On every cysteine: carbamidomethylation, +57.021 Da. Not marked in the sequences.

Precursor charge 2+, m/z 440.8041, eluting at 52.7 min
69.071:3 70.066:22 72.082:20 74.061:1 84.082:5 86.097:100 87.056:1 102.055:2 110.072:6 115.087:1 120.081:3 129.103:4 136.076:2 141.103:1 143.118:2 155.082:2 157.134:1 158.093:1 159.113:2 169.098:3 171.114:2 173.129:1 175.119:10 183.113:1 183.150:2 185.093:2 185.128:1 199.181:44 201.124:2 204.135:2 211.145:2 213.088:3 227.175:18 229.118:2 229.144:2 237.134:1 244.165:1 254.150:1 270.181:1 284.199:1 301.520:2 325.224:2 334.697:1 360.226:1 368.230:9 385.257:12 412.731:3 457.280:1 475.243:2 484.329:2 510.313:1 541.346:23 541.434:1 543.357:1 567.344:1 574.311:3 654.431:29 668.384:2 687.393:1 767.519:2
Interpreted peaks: 175.12 y1 | 385.26 y3 | 484.33 y4 | 541.35 y5 | 654.43 y6 | 767.52 y7 | 227.18 b2 | 158.09 y1-NH3 | 368.23 y3-NH3 | 199.18 a2 | 143.12 internal LG-CO | 171.11 internal LG | 183.15 internal PL-CO | 211.15 internal PL | 254.15 internal GVP | 270.18 internal LGV | 284.20 internal LLG | 70.07 imm. P | 72.08 imm. V | 86.10 imm. L/I
Ranking:
1. LLLGVPLR, probability 0.99
Calculated mass: 879.5906 Da
Matched intensity: 79%
Backbone bonds with an ion: 6 of 7
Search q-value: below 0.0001
Protein match: Polyprenol monophosphomannose synthase (OGH68_05825, A0ABY6I2N9)
Location: 165-172
Measured neutral mass: 879.594 Da
Residues whose order the peaks leave open: P6-L7

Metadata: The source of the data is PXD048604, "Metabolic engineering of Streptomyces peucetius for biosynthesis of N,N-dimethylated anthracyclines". Sample from Streptomyces peucetius subsp. caesius. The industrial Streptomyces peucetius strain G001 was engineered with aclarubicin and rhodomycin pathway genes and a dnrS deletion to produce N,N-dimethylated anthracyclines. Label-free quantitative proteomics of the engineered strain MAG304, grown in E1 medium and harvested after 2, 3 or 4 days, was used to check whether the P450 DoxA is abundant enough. Proteins were cut into peptides with trypsin. Spectra were recorded on Q Exactive HF using HCD fragmentation.